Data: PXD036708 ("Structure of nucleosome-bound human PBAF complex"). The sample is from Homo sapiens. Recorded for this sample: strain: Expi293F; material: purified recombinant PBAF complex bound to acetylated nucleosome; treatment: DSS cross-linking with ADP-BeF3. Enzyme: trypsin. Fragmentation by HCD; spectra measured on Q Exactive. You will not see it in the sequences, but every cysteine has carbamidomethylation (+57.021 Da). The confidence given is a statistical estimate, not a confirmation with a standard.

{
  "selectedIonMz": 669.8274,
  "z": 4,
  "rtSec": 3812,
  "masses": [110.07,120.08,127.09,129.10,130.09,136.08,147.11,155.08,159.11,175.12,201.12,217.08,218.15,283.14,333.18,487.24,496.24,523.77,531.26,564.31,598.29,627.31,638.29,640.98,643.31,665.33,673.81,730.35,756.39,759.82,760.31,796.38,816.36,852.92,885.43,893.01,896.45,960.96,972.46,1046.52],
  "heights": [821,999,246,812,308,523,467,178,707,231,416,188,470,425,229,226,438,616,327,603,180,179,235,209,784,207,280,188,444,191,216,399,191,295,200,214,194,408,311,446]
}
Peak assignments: y1 at 147.11; y2 at 218.15; y3 at 333.18; y4 at 496.24; y5 at 643.31; y6 at 756.39; y7 at 885.43; y8 at 972.46; b14^2 at 796.38; b14^3 at 531.26; b15^2 at 852.92; b16^2 at 896.45; b17^2 at 960.96; b17^3 at 640.98; y1-18 at 129.10; y1-17 at 130.09; y2-17 at 201.12; int SE at 217.08; int N[-17.0265]GK at 283.14; Imm-H at 110.07; Imm-F at 120.08; Imm-Y at 136.08
Best match: IN[-17.0265]GKDSIEKEHVEEISELFYDAK
Match confidence: 35%
Measured neutral mass: 2675.280 Da